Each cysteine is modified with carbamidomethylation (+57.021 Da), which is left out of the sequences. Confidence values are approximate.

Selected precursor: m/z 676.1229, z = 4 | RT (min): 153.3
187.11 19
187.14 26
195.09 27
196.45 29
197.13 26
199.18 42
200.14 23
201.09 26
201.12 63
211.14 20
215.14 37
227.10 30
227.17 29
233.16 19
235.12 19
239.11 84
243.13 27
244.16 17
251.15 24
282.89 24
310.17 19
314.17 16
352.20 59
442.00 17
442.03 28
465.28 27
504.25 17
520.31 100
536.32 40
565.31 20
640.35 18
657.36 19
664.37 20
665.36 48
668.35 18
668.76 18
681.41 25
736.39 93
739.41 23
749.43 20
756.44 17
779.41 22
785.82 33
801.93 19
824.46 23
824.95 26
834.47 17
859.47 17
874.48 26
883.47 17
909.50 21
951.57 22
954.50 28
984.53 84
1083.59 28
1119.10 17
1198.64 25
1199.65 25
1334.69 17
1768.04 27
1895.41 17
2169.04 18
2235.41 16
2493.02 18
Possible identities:
1) THLLAEAFAVSLLHN(+0.98)VPMVHPLYK (medium, 70%)
2) THLLAEAFAVSLLHNVPMVHPLYK at M+1 (very low, 25%)
Source protein: Arachidonate 12-lipoxygenase, 12R-type-like (LOC115592157, A0A671WZH0) | Location: 371-394 | Taxon: Sparus aurata | Precursor neutral mass: 2700.462 Da
Annotation (first sequence): 310.17 -> y2, 520.31 -> y4, 657.36 -> y5, 756.44 -> y6, 984.53 -> y8, 1083.59 -> y9, 1198.64 -> y10, 668.35 -> y11++, 824.95 -> y14++, 874.48 -> y15++, 1119.10 -> y20++, 239.11 -> b2, 352.20 -> b3, 465.28 -> b4, 536.32 -> b5, 665.36 -> b6, 736.39 -> b7, 883.47 -> b8, 954.50 -> b9, 859.47 -> b16++, 640.35 -> y5-NH3, 739.41 -> y6-NH3, 187.11 -> internal-VS, 197.13 -> internal-VP, 199.18 -> internal-LL-CO, 201.09 -> internal-AE, 201.12 -> internal-SL, 211.14 -> internal-PL, 227.17 -> internal-LL, 235.12 -> internal-HP, 251.15 -> internal-HL, 314.17 -> internal-LAE, 1199.65 -> y10 isotope

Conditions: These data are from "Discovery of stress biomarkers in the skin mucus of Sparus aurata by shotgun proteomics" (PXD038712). The biological source of the sample is Sparus aurata. Conditions of this sample: material: skin mucus; treatment: hypoxia. The proteins were cleaved with trypsin. Instrument used: Q Exactive.